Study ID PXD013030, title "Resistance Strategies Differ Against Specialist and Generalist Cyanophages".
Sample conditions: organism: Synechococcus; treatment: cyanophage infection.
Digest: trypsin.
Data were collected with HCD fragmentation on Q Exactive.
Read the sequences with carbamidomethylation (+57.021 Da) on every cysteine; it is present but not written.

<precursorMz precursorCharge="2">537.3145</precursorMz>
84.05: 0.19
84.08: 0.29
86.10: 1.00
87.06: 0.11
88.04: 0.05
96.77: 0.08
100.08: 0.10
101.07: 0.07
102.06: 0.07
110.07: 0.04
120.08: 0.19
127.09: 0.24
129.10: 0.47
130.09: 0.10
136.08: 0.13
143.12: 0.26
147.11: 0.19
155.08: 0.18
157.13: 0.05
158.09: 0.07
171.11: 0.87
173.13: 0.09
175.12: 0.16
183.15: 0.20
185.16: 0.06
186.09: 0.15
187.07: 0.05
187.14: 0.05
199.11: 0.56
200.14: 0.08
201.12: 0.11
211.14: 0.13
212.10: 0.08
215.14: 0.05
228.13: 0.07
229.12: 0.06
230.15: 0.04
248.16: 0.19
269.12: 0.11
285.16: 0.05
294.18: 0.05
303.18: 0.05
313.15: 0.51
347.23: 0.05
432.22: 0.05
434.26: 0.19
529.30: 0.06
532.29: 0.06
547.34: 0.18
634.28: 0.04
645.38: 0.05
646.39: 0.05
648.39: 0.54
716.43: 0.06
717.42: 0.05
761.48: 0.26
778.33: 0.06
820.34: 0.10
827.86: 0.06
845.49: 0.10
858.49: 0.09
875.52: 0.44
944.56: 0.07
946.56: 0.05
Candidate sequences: {"(+26)-TANITLSVTK": "moderate, 80%", "another sequence or form": "very weak, 20%"}
Measured neutral mass: 1072.614 Da
Explained peaks: immonium K-NH3 84.08; immonium L/I 86.10; immonium N 87.06; a1 100.08; y1-H2O 129.10; y1-NH3 130.09; y1 147.11; AN-CO internal 158.09; a2 171.11; LS-CO internal 173.13; AN internal 186.09; IT-CO internal 187.14; b2 199.11; NI-CO internal 200.14; LS internal 201.12; IT internal 215.14; NI internal 228.13; y2-H2O 230.15; y2 248.16; a3 285.16; b3 313.15; y3 347.23; y4 434.26; y5 547.34; y6 648.39; y7 761.48; y8-NH3 858.49; y8 875.52; y9 946.56